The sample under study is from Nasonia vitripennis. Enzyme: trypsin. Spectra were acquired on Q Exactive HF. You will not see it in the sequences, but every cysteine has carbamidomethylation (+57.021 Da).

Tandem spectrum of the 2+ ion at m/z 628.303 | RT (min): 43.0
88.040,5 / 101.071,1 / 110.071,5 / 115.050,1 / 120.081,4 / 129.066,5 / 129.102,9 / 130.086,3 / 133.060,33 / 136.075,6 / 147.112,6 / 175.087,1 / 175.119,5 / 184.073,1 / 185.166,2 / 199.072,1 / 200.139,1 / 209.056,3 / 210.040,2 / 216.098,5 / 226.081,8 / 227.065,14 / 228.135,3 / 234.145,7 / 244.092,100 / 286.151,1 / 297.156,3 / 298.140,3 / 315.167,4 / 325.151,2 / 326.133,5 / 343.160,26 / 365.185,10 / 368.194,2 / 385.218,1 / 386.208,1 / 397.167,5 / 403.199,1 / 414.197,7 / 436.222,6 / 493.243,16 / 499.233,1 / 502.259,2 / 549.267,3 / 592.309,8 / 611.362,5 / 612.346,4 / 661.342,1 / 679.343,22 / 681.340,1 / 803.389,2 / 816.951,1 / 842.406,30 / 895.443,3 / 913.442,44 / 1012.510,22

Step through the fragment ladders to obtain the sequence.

The precursor's neutral mass is 1254.591 Da, given m/z 628.303 and charge 2+.

y ladder as read from the C-terminus, with water plus a proton (19.018) as the base:
y1 147.112: +128.094 = K
y2 234.145: +87.033 = S
y3 365.185: +131.040 = M
y4 436.222: +71.037 = A
y5 493.243: +57.021 = G
y6 592.309: +99.066 = V
y7 679.343: +87.034 = S
y8 842.406: +163.063 = Y
y9 913.442: +71.036 = A
y10 1012.510: +99.068 = V
Remainder from the last y ion to MH+: 243.09 = tentatively D + Q, or E + N, or G + W, order unknown

The b ladder begins at 1.007 (a proton) and is read from the N-terminus:
b2 244.092: +243.085 = tentatively D + Q, or E + N, or G + W, order unknown
b3 343.160: +99.068 = V
b4 414.197: +71.037 = A

These singly charged ions give only part of the sequence: [243.085]VAYSVGAMSK.

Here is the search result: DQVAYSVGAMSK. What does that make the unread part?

- DQ: calculated 243.086, observed 243.085
The peptide's calculated mass is 1254.591 Da.

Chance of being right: 99%
What each peak is: 147.11 = y1, 234.15 = y2, 365.19 = y3, 436.22 = y4, 493.24 = y5, 592.31 = y6, 679.34 = y7, 842.41 = y8, 913.44 = y9, 1012.51 = y10, 244.09 = b2, 343.16 = b3, 414.20 = b4, 129.10 = y1-H2O, 130.09 = y1-NH3, 226.08 = b2-H2O, 227.07 = b2-NH3, 325.15 = b3-H2O, 326.13 = b3-NH3, 397.17 = b4-NH3, 88.04 = a1, 216.10 = a2, 315.17 = a3, 129.07 = internal-GA, 200.14 = internal-QV-CO, 228.14 = internal-QV, 101.07 = immonium Q, 136.08 = immonium Y